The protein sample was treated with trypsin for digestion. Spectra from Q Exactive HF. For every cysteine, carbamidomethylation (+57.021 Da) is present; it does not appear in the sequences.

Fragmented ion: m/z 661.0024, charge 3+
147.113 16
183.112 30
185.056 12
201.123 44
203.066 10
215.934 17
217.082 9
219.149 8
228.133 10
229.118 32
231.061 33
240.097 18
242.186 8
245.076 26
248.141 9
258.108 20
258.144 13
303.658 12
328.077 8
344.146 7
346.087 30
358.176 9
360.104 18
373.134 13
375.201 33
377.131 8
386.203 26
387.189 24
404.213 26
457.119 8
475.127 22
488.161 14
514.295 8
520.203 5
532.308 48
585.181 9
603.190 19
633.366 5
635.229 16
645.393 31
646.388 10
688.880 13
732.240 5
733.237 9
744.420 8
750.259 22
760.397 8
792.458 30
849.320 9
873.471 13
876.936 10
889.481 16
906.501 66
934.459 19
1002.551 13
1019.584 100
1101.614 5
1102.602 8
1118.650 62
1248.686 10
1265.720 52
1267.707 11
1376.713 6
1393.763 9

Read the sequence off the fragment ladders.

The 3+ precursor at m/z 661.0024 corresponds to a neutral mass of 1979.985 Da.

y ladder (C-terminus first), start = water + proton (19.018):
y1 147.113: +128.095 = K
y3 404.213: +257.100 = possibly A + W, or C(+57.02) + P, or E + Q (order not shown)
y4 532.308: +128.095 = K
y5 645.393: +113.085 = L/I
y6 792.458: +147.065 = F
y7 906.501: +114.043 = N
y8 1019.584: +113.083 = L/I
y9 1118.650: +99.066 = V
y10 1265.720: +147.070 = F
y11 1393.763: +128.043 = Q
Gap between the last y ion and the whole peptide (MH+): 587.23 = unidentified residues

b series | from N-terminus | start H+ (1.007):
b2 229.118: +228.111 = possibly D + L/I, or E + V, or M + P (order not shown)
b3 344.146: +115.028 = D

The complement of y 1393.763 lies 244.09 from b 344.146: possibly M(+15.99) + P (order not shown)

So far the sequence reads (228.111 Da)D(244.09 Da)QFVLNFLK(257.100 Da)K, with masses in place of the unread parts. Each L may be isoleucine.

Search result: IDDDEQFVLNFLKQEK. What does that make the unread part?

The gap of 228.111 is ID, calculated 228.111.
The gap of 244.09 is DE, calculated 244.070.
The gap of 257.100 is QE, calculated 257.101.
The peptide's calculated mass is 1979.984 Da.

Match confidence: 0.99
Peak labels:
1019.584  y8
906.501  y7
1118.650  y9
1265.720  y10
532.308  y4
201.123  a2
375.201  internal QFV
231.061  internal DD
229.118  b2
645.393  y5
346.087  internal DDD
792.458  y6
245.076  internal DE
404.213  y3
386.203  y3-H2O
387.189  y3-NH3
475.127  internal DDDE
258.108  internal EQ
934.459  y15 2+
240.097  internal EQ-H2O
360.104  internal DDE
147.113  y1
889.481  y7-NH3
488.161  internal DDEQ
1002.551  y8-NH3
258.144  y2-H2O
373.134  internal DEQ
688.880  y11-NH3 2+
203.066  internal DD-CO
1248.686  y10-NH3
228.133  internal LN
876.936  y14 2+
217.082  internal DE-CO
1393.763  y11
514.295  y4-H2O
242.186  internal LK
344.146  b3
1101.614  y9-NH3
520.203  internal DEQF
633.366  y10 2+